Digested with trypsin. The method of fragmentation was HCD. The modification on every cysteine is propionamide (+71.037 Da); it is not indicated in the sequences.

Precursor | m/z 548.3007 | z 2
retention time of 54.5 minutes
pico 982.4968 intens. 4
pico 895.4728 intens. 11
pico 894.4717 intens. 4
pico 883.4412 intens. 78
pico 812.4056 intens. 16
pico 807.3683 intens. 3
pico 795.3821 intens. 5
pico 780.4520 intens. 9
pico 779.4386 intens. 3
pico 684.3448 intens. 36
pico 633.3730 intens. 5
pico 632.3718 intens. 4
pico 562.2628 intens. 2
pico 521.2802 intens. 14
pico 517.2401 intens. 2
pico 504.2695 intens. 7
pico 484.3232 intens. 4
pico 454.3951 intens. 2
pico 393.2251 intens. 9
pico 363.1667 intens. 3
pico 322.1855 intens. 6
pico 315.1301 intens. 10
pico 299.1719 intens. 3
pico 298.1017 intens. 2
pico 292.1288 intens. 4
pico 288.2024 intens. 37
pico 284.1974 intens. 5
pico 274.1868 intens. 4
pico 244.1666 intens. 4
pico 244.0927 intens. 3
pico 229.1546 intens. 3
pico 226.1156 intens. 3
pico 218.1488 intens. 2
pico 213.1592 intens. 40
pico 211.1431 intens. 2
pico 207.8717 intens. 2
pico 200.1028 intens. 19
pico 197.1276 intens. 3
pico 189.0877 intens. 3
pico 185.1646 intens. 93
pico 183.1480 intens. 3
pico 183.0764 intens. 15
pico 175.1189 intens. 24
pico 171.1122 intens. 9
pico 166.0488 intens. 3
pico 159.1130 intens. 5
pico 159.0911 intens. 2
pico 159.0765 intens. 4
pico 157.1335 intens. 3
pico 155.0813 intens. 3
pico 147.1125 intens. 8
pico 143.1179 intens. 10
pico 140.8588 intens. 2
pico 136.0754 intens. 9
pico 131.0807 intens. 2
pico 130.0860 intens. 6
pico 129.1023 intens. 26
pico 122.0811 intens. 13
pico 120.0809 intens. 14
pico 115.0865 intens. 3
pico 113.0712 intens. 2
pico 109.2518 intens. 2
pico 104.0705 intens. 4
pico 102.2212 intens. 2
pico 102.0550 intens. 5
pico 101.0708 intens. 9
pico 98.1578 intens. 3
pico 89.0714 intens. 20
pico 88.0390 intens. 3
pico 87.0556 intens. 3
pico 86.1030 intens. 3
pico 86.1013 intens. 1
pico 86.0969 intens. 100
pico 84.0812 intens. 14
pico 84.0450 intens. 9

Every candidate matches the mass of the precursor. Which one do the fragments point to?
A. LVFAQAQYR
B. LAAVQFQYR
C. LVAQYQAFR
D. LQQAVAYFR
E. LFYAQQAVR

LVAQYQAFR, choice C.

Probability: 99%
Labelled peaks: 84.0450 -> imm Q-17 | 86.0969 -> imm L/I | 101.0708 -> imm Q | 120.0809 -> imm F | 136.0754 -> imm Y | 143.1179 -> internal VA-28 | 171.1122 -> internal VA | 175.1189 -> y(1) | 185.1646 -> a(2) | 200.1028 -> internal AQ | 213.1592 -> b(2) | 284.1974 -> b(3) | 292.1288 -> internal QY | 299.1719 -> internal VAQ | 322.1855 -> y(2) | 363.1667 -> internal AQY | 393.2251 -> y(3) | 521.2802 -> y(4) | 684.3448 -> y(5) | 795.3821 -> y(6)-17 | 812.4056 -> y(6) | 883.4412 -> y(7) | 982.4968 -> y(8)